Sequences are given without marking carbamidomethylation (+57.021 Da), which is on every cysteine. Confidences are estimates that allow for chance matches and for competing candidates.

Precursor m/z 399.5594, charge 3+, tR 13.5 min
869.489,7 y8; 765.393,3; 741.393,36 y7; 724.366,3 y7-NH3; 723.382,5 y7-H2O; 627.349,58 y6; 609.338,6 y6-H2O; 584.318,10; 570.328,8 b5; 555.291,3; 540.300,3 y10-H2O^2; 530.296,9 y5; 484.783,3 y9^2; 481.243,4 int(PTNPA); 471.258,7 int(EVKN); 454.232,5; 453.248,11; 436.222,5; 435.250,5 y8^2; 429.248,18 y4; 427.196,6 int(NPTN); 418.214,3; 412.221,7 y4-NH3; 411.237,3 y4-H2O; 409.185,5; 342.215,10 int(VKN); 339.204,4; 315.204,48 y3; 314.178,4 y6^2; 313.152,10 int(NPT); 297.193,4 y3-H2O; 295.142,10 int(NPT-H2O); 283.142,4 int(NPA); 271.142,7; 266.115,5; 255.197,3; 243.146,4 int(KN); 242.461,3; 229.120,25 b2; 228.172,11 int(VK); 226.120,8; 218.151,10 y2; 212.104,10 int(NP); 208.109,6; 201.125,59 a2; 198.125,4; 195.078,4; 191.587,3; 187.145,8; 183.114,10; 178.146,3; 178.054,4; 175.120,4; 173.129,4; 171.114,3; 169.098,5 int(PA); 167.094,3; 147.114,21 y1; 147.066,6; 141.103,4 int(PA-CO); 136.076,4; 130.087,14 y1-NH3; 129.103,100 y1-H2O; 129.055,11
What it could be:
#1 VEVKNPTNPAK | almost certain
Mods: none
Formula: C52H89N15O17
Monoisotopic mass: 1195.6561 Da
Precursor error: +0.2 ppm
Bond coverage: 9 of 10
From protein: Large ribosomal subunit protein uL6 (rplF, Q1Q161)
Position in protein: 125-135
Taxon: Kuenenia stuttgartiensis
Order taken from the database: V1-E2

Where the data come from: organism=Candidatus Kuenenia stuttgartensis. Cell extract of the anammox bacterium Kuenenia stuttgartiensis strain CSTR1 was separated by size exclusion chromatography into 0.5 mL fractions. Each fraction and the crude extract were analysed by shotgun proteomics to map protein elution profiles. Sample details: run type: fraction series; strain: CSTR1; material: cell extract; extract: size exclusion fraction F3 (0.5 mL); fraction: F3. Protease used: trypsin. Acquired on Orbitrap Fusion with HCD.